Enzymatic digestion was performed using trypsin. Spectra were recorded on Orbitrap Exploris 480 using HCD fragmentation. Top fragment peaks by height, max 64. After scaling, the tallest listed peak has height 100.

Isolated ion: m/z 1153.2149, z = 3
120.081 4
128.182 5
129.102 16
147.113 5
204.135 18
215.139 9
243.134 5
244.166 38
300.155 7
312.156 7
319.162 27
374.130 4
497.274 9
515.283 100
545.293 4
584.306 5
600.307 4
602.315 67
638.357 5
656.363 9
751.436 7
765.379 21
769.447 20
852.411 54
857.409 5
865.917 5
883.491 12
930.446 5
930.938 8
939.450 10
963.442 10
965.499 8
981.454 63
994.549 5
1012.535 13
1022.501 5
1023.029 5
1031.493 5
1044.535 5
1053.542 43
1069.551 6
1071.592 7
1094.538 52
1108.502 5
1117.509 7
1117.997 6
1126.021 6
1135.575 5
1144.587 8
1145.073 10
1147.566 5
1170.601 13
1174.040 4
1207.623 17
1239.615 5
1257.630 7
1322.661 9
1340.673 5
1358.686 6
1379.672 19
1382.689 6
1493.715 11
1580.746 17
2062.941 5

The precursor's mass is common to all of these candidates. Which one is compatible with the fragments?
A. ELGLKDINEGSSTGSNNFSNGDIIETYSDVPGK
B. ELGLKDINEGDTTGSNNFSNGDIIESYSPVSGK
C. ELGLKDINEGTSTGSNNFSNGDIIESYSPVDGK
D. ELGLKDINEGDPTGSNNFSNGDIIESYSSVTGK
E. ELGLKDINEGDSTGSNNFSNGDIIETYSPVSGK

C.

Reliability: secure, 99%
Peak identities:
147.11	y_1 +K
204.14	y_2 +G
319.16	y_3 +D
515.28	y_5 +PV
602.32	y_6 +S
765.38	y_7 +Y
852.41	y_8 +S
981.45	y_9 +E
1094.54	y_10 +I
1207.62	y_11 +I
1322.66	y_12 +D
1379.67	y_13 +G
1493.72	y_14 +N
1580.75	y_15 +S
243.13	b_2 +EL
300.16	b_3 +G
656.36	b_6 +LKD
769.45	b_7 +I
883.49	b_8 +N
1012.54	b_9 +E
1069.55	b_10 +G
1170.60	b_11 +T
1257.63	b_12 +S
1358.69	b_13 +T
865.92	b_17^2+
939.45	b_18^2+ +F
1126.02	b_22^2+
129.10	y_1-18
497.27	y_5-18
584.31	y_6-18
963.44	y_9-18
638.36	b_6-18
751.44	b_7-18
1239.62	b_12-18
1340.67	b_13-18
857.41	b_17-17^2+
930.45	b_18-18^2+
930.94	b_18-17^2+
1174.04	b_23-17^2+
215.14	a_2
312.16	int. PVD
374.13	int. SNGD
120.08	imm F